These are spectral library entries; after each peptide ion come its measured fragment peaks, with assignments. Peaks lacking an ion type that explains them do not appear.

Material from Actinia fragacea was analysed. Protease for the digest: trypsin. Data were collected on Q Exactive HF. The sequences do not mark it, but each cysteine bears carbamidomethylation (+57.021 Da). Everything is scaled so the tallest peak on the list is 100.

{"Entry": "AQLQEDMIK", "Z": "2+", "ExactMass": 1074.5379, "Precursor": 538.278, "mz_array": [101.071,102.055,129.102,130.086,147.112,172.108,183.076,200.102,214.154,242.149,260.196,313.186,373.134,376.117,391.236,486.218,493.751,504.173,506.264,635.305,745.356,746.337,763.363,876.447,987.481], "intensity_array": [10,9,59,17,40,9,55,100,12,15,13,9,8,9,14,10,10,9,15,30,9,22,34,82,18], "annotation": ["imm Q","imm E","y1-H2O","y1-NH3","y1","a2","b2-NH3","b2","internal QL-CO","internal QL","y2","b3","internal QED","internal EDM","y3","internal LQED","y8-H2O²⁺","internal QEDM","y4","y5","y6-H2O","y6-NH3","y6","y7","y8-NH3"]}
Confidence in the match: high, 99%

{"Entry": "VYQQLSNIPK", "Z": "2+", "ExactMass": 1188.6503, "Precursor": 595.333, "mz_array": [101.071,129.102,130.086,136.075,147.112,226.154,235.143,244.165,263.138,455.259,558.323,671.406,799.466,910.497,927.521], "intensity_array": [24,100,12,75,24,8,49,56,11,15,17,15,14,9,10], "annotation": ["imm Q","y1-H2O","y1-NH3","imm Y","y1","y2-H2O","a2","y2","b2","y8-H2O²⁺","y5","y6","y7","y8-NH3","y8"]}
Confidence in the match: high, 99%